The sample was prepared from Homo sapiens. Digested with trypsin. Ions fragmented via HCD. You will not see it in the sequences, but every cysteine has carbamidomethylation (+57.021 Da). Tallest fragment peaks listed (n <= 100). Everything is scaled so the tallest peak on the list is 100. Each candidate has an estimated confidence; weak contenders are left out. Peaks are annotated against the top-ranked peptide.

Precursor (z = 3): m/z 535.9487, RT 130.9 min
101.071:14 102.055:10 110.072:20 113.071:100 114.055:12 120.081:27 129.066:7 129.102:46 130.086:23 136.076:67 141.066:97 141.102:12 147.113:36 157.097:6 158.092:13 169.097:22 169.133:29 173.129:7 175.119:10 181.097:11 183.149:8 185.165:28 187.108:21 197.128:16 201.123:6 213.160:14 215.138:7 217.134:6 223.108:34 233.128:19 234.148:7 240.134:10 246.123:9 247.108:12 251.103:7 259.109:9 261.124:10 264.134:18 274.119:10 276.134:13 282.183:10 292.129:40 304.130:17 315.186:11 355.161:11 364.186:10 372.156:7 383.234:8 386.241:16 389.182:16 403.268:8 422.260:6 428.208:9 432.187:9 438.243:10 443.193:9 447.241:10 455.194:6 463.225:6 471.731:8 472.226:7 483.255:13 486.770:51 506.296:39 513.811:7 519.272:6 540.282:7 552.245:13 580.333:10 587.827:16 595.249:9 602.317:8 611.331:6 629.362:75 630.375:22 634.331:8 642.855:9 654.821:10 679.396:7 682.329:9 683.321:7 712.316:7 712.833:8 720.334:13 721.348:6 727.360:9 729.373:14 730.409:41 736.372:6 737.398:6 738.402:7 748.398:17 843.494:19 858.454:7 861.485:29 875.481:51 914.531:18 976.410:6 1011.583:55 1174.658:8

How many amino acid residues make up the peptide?
A total of 13 residues.

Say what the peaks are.
y1 = 147.113, y3 = 403.268, y5 = 629.362, y5^2 = 315.186, y6 = 730.409, y7 = 843.494, y8 = 914.531, y9 = 1011.583, y9^2 = 506.296, y10 = 1174.658, y10^2 = 587.827, b1 = 141.066, b2 = 304.130, b3 = 432.187, b4 = 595.249, y1-H2O = 129.102, y1-NH3 = 130.086, y3-NH3 = 386.241, y11-H2O^2 = 642.855, a1 = 113.071, a2 = 276.134, int(PA-CO) = 141.102, int(PA) = 169.097, int(LT-H2O) = 197.128, int(LT) = 215.138, int(YP-CO) = 233.128, int(YP) = 261.124, int(YQ-CO) = 264.134, int(PAL) = 282.183, int(YQ) = 292.129, int(PEQ) = 355.161, int(QYP) = 389.182, int(YQY) = 455.194, int(PEQK) = 483.255, int(YQYP) = 552.245, Q immonium = 101.071, E immonium = 102.055, Y immonium = 136.076

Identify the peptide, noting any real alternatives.
[Carbamyl]-PYQYPALTPEQKK
Conf.: 99%

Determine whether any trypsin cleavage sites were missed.
The missed-cleavage count is 1, with no cut after K12.